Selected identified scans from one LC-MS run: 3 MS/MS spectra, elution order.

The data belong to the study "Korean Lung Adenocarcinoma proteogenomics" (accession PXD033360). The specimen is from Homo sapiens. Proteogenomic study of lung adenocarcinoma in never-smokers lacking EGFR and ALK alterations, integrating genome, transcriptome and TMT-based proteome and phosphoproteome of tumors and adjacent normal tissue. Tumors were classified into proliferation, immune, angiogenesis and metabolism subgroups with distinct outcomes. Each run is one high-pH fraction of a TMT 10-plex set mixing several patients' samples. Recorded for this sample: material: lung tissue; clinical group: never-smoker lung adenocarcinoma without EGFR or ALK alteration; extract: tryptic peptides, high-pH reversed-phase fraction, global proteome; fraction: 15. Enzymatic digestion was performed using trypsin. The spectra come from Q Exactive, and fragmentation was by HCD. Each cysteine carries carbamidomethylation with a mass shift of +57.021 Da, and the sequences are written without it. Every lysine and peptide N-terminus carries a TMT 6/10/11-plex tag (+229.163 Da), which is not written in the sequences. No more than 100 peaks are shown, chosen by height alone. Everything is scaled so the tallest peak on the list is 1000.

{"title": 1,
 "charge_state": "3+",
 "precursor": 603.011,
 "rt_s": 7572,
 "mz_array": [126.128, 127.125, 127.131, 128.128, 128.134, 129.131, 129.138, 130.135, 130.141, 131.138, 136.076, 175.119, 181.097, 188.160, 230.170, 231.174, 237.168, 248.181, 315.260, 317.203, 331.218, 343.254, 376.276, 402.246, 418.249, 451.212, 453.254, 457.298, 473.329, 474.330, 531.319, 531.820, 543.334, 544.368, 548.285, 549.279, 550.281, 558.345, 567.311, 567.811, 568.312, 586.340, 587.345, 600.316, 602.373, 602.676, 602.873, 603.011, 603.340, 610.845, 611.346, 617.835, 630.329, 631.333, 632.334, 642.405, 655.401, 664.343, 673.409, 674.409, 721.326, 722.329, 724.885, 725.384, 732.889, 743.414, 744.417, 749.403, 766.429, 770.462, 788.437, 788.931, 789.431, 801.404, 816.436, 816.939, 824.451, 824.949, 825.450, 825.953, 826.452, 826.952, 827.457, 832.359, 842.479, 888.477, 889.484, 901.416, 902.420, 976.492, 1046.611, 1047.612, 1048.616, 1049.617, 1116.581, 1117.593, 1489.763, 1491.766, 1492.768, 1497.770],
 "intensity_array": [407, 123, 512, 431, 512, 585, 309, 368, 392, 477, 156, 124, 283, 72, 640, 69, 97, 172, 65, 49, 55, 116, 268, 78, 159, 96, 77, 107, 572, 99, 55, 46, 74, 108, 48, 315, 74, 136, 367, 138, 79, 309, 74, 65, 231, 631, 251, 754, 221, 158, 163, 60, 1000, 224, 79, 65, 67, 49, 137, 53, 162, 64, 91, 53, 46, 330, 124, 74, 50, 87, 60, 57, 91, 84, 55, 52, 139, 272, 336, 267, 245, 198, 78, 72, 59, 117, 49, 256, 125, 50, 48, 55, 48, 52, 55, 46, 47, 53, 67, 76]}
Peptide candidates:
#1 LNEYRLDEAPK isolated at M+1 (confident)
Modified residues: only the fixed ones
Cleavages seen: 10 of 10
Peak labels: 126.128 -> tag reporter, 127.125 -> tag reporter, 127.131 -> tag reporter, 128.128 -> tag reporter, 128.134 -> tag reporter, 129.131 -> tag reporter, 129.138 -> tag reporter, 130.135 -> tag reporter, 130.141 -> tag reporter, 131.138 -> tag reporter, 136.076 -> immonium Y, 230.170 -> intact tag, 231.174 -> intact tag isotope, 237.168 -> y2^2+, 315.260 -> a1, 343.254 -> b1, 376.276 -> y1, 453.254 -> b5^2+, 457.298 -> b2, 473.329 -> y2, 474.330 -> y2 isotope, 544.368 -> y3, 548.285 -> YRLD internal, 558.345 -> a3, 567.311 -> b7^2+, 567.811 -> b7^2+ isotope, 568.312 -> b7^2+ 2nd isotope, 586.340 -> b3, 587.345 -> b3 isotope, 602.676 -> parent^3+, 603.011 -> parent^3+ isotope, 603.340 -> parent^3+ 2nd isotope, 610.845 -> y8^2+, 611.346 -> y8^2+ isotope, 655.401 -> y4-H2O, 673.409 -> y4, 674.409 -> y4 isotope, 749.403 -> b4, 788.437 -> y5, 888.477 -> b5-NH3, 889.484 -> b5-NH3 isotope, 1116.581 -> b7-NH3, 1117.593 -> b7-NH3 isotope

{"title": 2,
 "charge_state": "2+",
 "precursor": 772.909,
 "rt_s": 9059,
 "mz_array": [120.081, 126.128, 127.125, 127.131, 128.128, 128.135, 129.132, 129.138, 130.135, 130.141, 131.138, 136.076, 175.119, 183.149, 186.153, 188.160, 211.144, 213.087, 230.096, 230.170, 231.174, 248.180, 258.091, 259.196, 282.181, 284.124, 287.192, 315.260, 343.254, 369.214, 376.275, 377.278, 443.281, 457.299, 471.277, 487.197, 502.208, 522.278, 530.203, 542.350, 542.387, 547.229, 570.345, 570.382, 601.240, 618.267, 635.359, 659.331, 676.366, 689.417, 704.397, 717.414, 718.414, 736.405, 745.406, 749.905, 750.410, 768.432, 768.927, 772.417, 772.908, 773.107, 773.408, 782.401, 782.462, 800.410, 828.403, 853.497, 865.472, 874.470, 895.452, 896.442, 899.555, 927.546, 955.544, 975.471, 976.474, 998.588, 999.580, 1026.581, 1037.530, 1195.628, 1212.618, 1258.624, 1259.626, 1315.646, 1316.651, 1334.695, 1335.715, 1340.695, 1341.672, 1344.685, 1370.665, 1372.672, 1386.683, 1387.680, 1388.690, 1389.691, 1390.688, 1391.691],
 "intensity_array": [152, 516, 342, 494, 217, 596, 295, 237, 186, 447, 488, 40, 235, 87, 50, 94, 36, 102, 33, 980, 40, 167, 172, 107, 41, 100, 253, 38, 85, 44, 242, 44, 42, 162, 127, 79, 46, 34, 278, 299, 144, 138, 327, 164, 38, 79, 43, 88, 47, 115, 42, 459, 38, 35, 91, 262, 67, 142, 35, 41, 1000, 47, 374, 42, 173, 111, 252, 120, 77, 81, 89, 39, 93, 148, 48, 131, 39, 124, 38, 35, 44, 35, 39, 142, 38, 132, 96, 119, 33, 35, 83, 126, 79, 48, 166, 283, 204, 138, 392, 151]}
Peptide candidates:
#1 GPSVFPLAPCS[Formyl]R (fairly confident)
Modified residues: formylation on S11
Cleavages seen: 7 of 11
Peak labels: 120.081 -> immonium F, 126.128 -> tag reporter, 127.125 -> tag reporter, 127.131 -> tag reporter, 128.128 -> tag reporter, 128.135 -> tag reporter, 129.132 -> tag reporter, 129.138 -> tag reporter, 130.135 -> tag reporter, 130.141 -> tag reporter, 131.138 -> tag reporter, 175.119 -> y1, 230.170 -> intact tag, 231.174 -> intact tag isotope, 259.196 -> a1, 282.181 -> PLA internal, 287.192 -> b1, 443.281 -> a3, 471.277 -> b3, 530.203 -> y4-NH3, 542.350 -> a4, 547.229 -> y4, 570.345 -> b4, 601.240 -> y5-NH3, 618.267 -> y5, 689.417 -> a5, 717.414 -> b5, 718.414 -> b5 isotope, 772.908 -> parent^2+, 773.408 -> parent^2+ isotope, 828.403 -> y7, 899.555 -> a7, 927.546 -> b7, 975.471 -> y8, 976.474 -> y8 isotope, 998.588 -> b8, 1258.624 -> y11, 1259.626 -> y11 isotope

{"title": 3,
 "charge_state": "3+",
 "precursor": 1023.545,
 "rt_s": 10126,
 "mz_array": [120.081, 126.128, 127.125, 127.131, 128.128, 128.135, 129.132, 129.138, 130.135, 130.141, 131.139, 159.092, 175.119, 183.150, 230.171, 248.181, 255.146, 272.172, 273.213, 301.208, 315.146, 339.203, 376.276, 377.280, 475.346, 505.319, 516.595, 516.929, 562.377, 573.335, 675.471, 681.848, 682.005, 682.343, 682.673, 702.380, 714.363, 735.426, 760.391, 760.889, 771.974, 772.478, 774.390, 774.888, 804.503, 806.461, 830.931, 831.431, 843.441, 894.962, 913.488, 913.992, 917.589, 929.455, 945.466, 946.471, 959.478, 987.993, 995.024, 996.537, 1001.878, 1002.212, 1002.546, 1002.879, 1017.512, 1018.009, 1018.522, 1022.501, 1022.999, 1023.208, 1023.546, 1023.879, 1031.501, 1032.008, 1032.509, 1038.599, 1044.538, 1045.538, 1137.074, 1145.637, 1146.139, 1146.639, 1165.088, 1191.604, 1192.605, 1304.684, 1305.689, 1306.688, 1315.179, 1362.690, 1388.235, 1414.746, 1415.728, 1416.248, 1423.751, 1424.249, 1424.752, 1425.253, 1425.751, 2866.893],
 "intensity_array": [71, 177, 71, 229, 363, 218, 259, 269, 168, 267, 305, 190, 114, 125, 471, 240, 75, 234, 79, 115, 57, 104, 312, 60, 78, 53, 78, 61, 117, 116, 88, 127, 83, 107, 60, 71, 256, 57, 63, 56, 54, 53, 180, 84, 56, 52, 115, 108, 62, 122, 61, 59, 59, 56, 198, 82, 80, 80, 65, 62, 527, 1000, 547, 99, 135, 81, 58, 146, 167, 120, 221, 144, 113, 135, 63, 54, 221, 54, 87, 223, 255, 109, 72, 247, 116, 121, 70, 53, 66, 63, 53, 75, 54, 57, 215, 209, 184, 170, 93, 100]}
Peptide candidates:
#1 AM[Oxidation]SQDGASQFQEVIRQELELSVK isolated at M+1 (confident)
Modified residues: oxidation on M2
Cleavages seen: 8 of 22
Peak labels: 120.081 -> immonium F, 126.128 -> tag reporter, 127.125 -> tag reporter, 127.131 -> tag reporter, 128.128 -> tag reporter, 128.135 -> tag reporter, 129.132 -> tag reporter, 129.138 -> tag reporter, 130.135 -> tag reporter, 130.141 -> tag reporter, 131.139 -> tag reporter, 230.171 -> intact tag, 273.213 -> a1, 301.208 -> b1, 376.276 -> y1, 377.280 -> y1 isotope, 475.346 -> y2, 562.377 -> y3, 714.363 -> b5-CH4SO, 771.974 -> y11^2+, 772.478 -> y11^2+ isotope, 804.503 -> y5, 917.589 -> y6, 929.455 -> b8-CH4SO, 1001.878 -> parent-CH4SO^3+, 1002.212 -> parent-CH4SO^3+ isotope, 1002.546 -> parent-CH4SO^3+ 2nd isotope, 1002.879 -> parent-CH4SO^3+ 3rd isotope, 1023.208 -> parent^3+, 1023.546 -> parent^3+ isotope, 1023.879 -> parent^3+ 2nd isotope, 1145.637 -> y18^2+, 1146.139 -> y18^2+ isotope, 1146.639 -> y18^2+ 2nd isotope